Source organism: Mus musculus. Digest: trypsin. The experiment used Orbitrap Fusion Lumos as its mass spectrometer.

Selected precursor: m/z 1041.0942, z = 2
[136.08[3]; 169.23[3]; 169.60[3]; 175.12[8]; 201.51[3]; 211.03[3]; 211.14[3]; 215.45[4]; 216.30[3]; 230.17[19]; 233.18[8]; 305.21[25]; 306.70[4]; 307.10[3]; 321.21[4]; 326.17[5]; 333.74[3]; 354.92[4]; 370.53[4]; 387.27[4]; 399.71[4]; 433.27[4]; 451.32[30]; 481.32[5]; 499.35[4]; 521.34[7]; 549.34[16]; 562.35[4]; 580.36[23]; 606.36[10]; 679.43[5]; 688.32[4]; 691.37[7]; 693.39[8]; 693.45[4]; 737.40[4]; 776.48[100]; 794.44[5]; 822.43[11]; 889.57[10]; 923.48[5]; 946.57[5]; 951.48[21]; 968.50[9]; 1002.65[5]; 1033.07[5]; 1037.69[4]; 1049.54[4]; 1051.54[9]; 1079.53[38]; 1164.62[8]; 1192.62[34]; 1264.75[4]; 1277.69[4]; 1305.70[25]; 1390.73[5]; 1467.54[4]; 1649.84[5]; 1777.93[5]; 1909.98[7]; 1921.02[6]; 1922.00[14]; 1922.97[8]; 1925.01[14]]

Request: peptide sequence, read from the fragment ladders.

With m/z 1041.0942 and charge 2+, the precursor has a neutral mass of 2080.174 Da.

y ladder, starting at 19.018 for water plus a proton, read from the C-terminus:
y1 451.32: +432.30 = K(+304.21)
y2 580.36: +129.04 = E
y3 679.43: +99.07 = V
y4 776.48: +97.05 = P
y5 889.57: +113.09 = L/I
y6 1002.65: +113.08 = L/I
Remainder from the last y ion to MH+: 1078.53 = an open gap

b ions in order from the N-terminus, measured from a proton (1.007):
b2 549.34: +548.33 = a gap consistent with F + P, or L/I + M, after taking off the terminal +304.21
b3 606.36: +57.02 = G
b4 693.39: +87.03 = S
b5 822.43: +129.04 = E
b6 951.48: +129.05 = E
b7 1079.53: +128.05 = Q
b8 1192.62: +113.09 = L/I
b9 1305.70: +113.08 = L/I

Sequence with mass gaps: [548.33]GSEEQLLPVEK(+304.21). L = Leu or Ile.

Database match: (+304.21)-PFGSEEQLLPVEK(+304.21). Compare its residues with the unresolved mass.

(+304.21)-PF weighs 548.328, for the gap of 548.33.
The whole peptide comes to 2080.170 Da, against 2080.174 measured.

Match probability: 0.99
Assignments: y4 776.48, b7 1079.53, b8 1192.62, y1 451.32, whole tag 305.21, b9 1305.70, y2 580.36, b6 951.48, b2 549.34, b5 822.43, y5 889.57, b3 606.36, a7 1051.54, b4 693.39, a8 1164.62, a2 521.34, y6 1002.65, internal-PVE 326.17, a6 923.48, y3 679.43, a5 794.44, y2-H2O 562.35, internal-LP 211.14